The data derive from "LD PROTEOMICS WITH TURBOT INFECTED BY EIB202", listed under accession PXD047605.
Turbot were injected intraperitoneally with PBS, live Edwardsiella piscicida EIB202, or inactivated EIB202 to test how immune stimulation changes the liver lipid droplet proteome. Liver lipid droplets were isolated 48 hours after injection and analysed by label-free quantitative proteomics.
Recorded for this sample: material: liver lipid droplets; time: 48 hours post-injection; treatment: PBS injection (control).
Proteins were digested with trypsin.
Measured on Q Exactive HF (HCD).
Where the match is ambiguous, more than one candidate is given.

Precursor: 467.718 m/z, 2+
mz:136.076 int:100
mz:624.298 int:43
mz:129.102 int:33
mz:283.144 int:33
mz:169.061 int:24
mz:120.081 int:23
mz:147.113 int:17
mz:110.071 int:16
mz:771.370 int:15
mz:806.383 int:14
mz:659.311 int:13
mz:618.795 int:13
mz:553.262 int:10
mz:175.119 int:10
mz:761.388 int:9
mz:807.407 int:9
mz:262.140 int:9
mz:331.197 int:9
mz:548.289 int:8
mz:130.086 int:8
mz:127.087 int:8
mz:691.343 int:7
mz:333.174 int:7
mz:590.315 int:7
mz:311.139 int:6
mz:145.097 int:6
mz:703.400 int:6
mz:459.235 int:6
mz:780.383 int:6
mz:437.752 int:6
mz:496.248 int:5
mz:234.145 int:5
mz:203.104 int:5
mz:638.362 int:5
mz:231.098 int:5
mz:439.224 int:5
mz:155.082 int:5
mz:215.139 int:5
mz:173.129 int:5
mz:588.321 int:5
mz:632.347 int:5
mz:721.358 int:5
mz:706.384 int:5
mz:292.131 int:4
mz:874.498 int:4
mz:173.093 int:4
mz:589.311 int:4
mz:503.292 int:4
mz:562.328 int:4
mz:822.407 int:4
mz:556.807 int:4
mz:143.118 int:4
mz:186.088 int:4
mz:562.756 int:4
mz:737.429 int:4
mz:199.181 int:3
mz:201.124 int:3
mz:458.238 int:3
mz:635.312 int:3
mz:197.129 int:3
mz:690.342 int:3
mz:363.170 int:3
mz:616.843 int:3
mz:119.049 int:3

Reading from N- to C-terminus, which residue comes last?
K, lysine.

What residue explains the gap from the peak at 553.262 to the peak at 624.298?
The residue matching the gap of 71.036 is alanine (A), residue mass 71.037.

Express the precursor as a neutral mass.
The value is 933.421 Da, the product of (m/z − 1.00728) and 2.

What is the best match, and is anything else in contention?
{"YFAGYADK": "near certain, 99%"}

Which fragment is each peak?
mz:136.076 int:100 Imm-Y
mz:624.298 int:43 y6
mz:129.102 int:33 y1-H2O
mz:283.144 int:33 a2
mz:169.061 int:24 unassigned
mz:120.081 int:23 Imm-F
mz:147.113 int:17 y1
mz:110.071 int:16 unassigned
mz:771.370 int:15 y7
mz:806.383 int:14 unassigned
mz:659.311 int:13 unassigned
mz:618.795 int:13 unassigned
mz:553.262 int:10 y5
mz:175.119 int:10 unassigned
mz:761.388 int:9 unassigned
mz:807.407 int:9 unassigned
mz:262.140 int:9 y2
mz:331.197 int:9 unassigned
mz:548.289 int:8 unassigned
mz:130.086 int:8 y1-NH3
mz:127.087 int:8 unassigned
mz:691.343 int:7 unassigned
mz:333.174 int:7 y3
mz:590.315 int:7 unassigned
mz:311.139 int:6 b2
mz:145.097 int:6 unassigned
mz:703.400 int:6 unassigned
mz:459.235 int:6 unassigned
mz:780.383 int:6 unassigned
mz:437.752 int:6 unassigned
mz:496.248 int:5 unassigned
mz:234.145 int:5 unassigned
mz:203.104 int:5 unassigned
mz:638.362 int:5 unassigned
mz:231.098 int:5 unassigned
mz:439.224 int:5 unassigned
mz:155.082 int:5 unassigned
mz:215.139 int:5 unassigned
mz:173.129 int:5 unassigned
mz:588.321 int:5 unassigned
mz:632.347 int:5 unassigned
mz:721.358 int:5 unassigned
mz:706.384 int:5 unassigned
mz:292.131 int:4 internal AGY
mz:874.498 int:4 unassigned
mz:173.093 int:4 unassigned
mz:589.311 int:4 unassigned
mz:503.292 int:4 unassigned
mz:562.328 int:4 unassigned
mz:822.407 int:4 unassigned
mz:556.807 int:4 unassigned
mz:143.118 int:4 unassigned
mz:186.088 int:4 unassigned
mz:562.756 int:4 unassigned
mz:737.429 int:4 unassigned
mz:199.181 int:3 unassigned
mz:201.124 int:3 unassigned
mz:458.238 int:3 unassigned
mz:635.312 int:3 unassigned
mz:197.129 int:3 unassigned
mz:690.342 int:3 unassigned
mz:363.170 int:3 unassigned
mz:616.843 int:3 unassigned
mz:119.049 int:3 unassigned

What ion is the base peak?
m/z 136.076 represents Imm-Y, namely the immonium ion of tyrosine.

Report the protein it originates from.
Aldehyde dehydrogenase 1 family, member A2 (ALDH1A2, A0A8D2ZDV1), residues 259 to 266; the same sequence is also encoded elsewhere (other genes: 2).